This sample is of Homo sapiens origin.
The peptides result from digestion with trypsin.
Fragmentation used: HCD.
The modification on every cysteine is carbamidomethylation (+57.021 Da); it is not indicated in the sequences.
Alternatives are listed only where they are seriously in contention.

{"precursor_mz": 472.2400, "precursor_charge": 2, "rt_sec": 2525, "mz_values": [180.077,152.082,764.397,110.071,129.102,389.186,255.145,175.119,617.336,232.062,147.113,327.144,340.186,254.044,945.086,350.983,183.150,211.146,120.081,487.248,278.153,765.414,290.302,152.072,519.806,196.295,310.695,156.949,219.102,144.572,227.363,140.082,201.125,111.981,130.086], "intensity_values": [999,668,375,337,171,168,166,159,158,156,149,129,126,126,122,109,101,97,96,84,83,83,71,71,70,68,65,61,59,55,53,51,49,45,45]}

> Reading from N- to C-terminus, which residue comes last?
K (lysine).

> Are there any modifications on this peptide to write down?
Yes, as follows: acetylation on the N-terminus.

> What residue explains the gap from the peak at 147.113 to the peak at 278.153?
The residue matching the gap of 131.040 is methionine (M), residue mass 131.040.

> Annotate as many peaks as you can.
  147.11 y1 +K
  278.15 y2 +M
  617.34 y5 +PIE
  764.40 y6 +F
  180.08 b1 +[Acetyl]-H
  327.14 b2 +F
  129.10 y1-H2O
  130.09 y1-NH3
  389.19 y3-H2O
  152.08 a1
  183.15 internal PI-CO
  211.15 internal PI
  340.19 internal PIE
  110.07 Imm-H
  120.08 Imm-F

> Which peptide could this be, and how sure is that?
[Acetyl]-HFPIEMK
Estimated confidence: strong, 95%
Alternatives: n/a

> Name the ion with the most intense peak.
m/z 180.077 is identified as b1, representing the first residue (H), charge 1+.

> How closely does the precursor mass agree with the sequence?
Calculated m/z: 472.2389; error: +2.2 ppm.

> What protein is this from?
Exonuclease 3'-5' domain-containing protein 2 (EXD2, Q9NVH0), residues 442 to 448.

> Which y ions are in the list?
y1, y2, y5 and y6.